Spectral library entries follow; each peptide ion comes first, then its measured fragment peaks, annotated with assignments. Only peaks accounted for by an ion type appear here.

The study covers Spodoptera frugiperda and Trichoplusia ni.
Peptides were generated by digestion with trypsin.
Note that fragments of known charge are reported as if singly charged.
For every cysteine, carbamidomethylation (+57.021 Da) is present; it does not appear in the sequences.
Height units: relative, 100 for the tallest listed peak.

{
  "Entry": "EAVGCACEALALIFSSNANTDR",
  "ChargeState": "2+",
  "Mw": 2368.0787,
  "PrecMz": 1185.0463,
  "peakList": [[1011.447, 100, "y(9)"], [1308.654, 78, "y(12)"], [1124.533, 77, "y(10)"], [1237.618, 62, "y(11)"], [175.119, 50, "y(1)"], [864.378, 45, "y(8)"], [1421.738, 40, "y(13)"], [1492.776, 28, "y(14)"], [361.117, 24, "internal-ACE"], [201.087, 19, "b(2)"], [1781.853, 18, "y(16)"], [1621.818, 17, "y(15)"], [777.346, 15, "y(7)"], [690.316, 12, "y(6)"], [499.197, 11, "b(5)-18"], [339.167, 11, "b(4)-18"], [282.145, 10, "b(3)-18"], [570.231, 10, "b(6)-18"], [232.075, 9, "internal-CA"], [133.043, 9, "C(cam) immonium"], [576.274, 9, "y(5)"], [748.271, 9, "b(7)"], [505.237, 8, "y(4)"], [289.097, 8, "internal-GCA"], [120.081, 8, "F immonium"], [290.079, 7, "internal-CE"], [218.059, 7, "internal-GC"], [173.092, 7, "a(2)"], [994.424, 6, "y(9)-17"], [391.195, 6, "y(3)"], [1852.873, 6, "y(17)"], [432.152, 6, "internal-ACEA"], [1132.479, 5, "b(11)"], [588.245, 5, "b(6)"], [300.156, 5, "b(3)"], [948.358, 5, "b(9)"], [1107.516, 5, "y(10)-17"], [388.163, 5, "internal-AVGC"], [273.119, 4, "y(2)-17"], [317.127, 4, "internal-VGC"], [930.343, 4, "b(9)-18"], [183.075, 4, "b(2)-18"], [357.174, 4, "b(4)"]]
}
P(correct): 0.99